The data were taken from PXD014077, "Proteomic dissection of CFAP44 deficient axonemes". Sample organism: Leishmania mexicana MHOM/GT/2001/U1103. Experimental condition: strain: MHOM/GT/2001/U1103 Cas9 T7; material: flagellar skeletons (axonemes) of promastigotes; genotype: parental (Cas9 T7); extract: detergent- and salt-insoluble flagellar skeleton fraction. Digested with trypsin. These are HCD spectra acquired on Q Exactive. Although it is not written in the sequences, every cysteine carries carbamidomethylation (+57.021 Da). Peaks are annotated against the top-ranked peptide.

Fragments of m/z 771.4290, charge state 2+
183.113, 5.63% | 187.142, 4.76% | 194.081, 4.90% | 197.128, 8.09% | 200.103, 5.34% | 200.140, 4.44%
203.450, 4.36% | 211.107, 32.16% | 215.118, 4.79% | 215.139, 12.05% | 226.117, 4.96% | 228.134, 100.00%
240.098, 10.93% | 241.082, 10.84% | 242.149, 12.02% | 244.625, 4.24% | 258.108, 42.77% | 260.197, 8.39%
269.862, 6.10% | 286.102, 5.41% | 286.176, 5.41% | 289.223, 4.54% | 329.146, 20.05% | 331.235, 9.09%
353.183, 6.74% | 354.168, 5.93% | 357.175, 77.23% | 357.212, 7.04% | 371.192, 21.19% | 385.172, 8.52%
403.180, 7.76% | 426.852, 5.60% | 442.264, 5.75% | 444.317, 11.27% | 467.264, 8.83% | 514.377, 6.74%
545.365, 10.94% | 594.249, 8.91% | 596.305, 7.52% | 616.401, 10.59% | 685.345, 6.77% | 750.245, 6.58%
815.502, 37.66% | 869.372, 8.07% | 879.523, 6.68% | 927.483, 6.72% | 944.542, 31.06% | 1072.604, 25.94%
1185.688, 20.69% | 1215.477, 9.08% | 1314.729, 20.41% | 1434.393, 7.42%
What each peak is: 187.142 is internal-TL-CO, 197.128 is internal-TL-H2O, 200.103 is internal-AQ, 200.140 is a2+, 211.107 is b2-NH3+, 215.139 is internal-TL, 228.134 is b2+, 240.098 is internal-QE-H2O, 242.149 is internal-LQ, 258.108 is internal-QE, 260.197 is y2+, 286.176 is internal-ATL, 329.146 is internal-QEA, 331.235 is y3+, 353.183 is internal-QEL-H2O, 357.175 is b3+, 357.212 is internal-ATLA, 371.192 is internal-QEL, 444.317 is y4+, 545.365 is y5+, 616.401 is y6+, 815.502 is y8+, 944.542 is y9+, 1072.604 is y10+, 1185.688 is y11+, 1314.729 is y12+
Rank 1: VQELQEAQATLALK
Reliability: 99%
Formula: C67H116N18O23; Monoisotopic mass: 1540.8461 Da; Precursor mass error: -1.7 ppm; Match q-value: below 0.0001; Source protein: Uncharacterized protein (LMXM_36_5340, E9ATW8); Protein positions: 95-108; Precursor neutral mass: 1540.843 Da; Order not shown by the fragments: V1-Q2, A7-Q8, L13-K14